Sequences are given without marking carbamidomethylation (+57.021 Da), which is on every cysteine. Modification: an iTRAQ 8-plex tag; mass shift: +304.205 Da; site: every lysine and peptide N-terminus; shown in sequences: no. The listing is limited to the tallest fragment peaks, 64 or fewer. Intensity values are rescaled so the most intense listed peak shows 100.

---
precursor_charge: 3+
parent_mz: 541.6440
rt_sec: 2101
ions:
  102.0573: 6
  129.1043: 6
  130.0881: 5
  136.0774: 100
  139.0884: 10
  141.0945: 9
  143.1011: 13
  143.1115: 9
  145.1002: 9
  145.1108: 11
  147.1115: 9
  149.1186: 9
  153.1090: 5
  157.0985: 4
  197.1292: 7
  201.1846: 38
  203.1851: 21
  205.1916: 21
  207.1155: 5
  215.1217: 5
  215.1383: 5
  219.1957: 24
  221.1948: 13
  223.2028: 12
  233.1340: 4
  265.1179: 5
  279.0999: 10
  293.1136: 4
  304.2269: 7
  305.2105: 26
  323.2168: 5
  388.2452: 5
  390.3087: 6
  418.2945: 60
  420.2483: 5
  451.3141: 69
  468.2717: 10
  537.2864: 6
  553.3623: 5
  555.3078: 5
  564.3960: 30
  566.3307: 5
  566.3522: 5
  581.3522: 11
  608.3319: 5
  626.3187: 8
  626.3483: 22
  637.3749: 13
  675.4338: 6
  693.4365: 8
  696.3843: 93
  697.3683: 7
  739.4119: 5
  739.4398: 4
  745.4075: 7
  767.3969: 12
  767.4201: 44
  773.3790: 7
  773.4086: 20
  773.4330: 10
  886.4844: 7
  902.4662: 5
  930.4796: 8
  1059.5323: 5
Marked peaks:
136.0774 → Y immonium
305.2105 → whole tag
418.2945 → b_1
420.2483 → y_4-NH3++
451.3141 → y_1
553.3623 → a_2
564.3960 → y_2
581.3522 → b_2
675.4338 → y_3-H2O
693.4365 → y_3
696.3843 → b_3
767.4201 → b_4
930.4796 → b_5
1059.5323 → b_6
Best hit: LYDAYELK, 99%
Modifications: only the fixed ones | Calculated mass: 1621.9177 Da | Precursor error: -4.6 ppm | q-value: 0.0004 | Species: Felis catus | Residues whose order the peaks leave open: none

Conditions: Biological source: Felis catus. The sample: time: 7 days post-infection. The proteins had been digested by trypsin. Acquisition instrument: TripleTOF 5600.